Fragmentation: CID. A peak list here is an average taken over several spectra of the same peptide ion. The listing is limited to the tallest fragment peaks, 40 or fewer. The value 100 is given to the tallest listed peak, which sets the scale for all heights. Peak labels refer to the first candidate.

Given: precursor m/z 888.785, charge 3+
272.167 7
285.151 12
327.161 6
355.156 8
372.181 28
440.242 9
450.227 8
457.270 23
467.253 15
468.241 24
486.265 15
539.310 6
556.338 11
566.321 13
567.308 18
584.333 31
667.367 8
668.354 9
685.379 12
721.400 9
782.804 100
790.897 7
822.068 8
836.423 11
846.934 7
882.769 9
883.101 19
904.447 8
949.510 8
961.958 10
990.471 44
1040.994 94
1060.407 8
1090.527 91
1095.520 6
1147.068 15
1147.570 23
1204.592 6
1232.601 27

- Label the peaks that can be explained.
  272.167 = y(2); 721.400 = y(6); 836.423 = y(7); 949.510 = y(8); 846.934 = y(14)²⁺; 904.447 = y(15)²⁺; 961.958 = y(16)²⁺; 990.471 = y(17)²⁺; 1090.527 = y(19)²⁺; 1147.068 = y(20)²⁺; 1232.601 = y(22)²⁺; 822.068 = y(22)³⁺; 372.181 = b(4); 584.333 = b(6); 685.379 = b(7); 1040.994 = b(19)²⁺; 355.156 = b(4)-NH3; 467.253 = b(5)-H2O; 468.241 = b(5)-NH3; 566.321 = b(6)-H2O; 567.308 = b(6)-NH3; 667.367 = b(7)-H2O; 668.354 = b(7)-NH3; 556.338 = a(6); 882.769 = prec-H2O³⁺; 883.101 = prec-NH3³⁺; 285.151 = internal GNI; 1147.570 = y(20)²⁺ 13C

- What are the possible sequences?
  TVGNIVTGDDLQTQC[+57.0215]IIDHQALPR [0.99]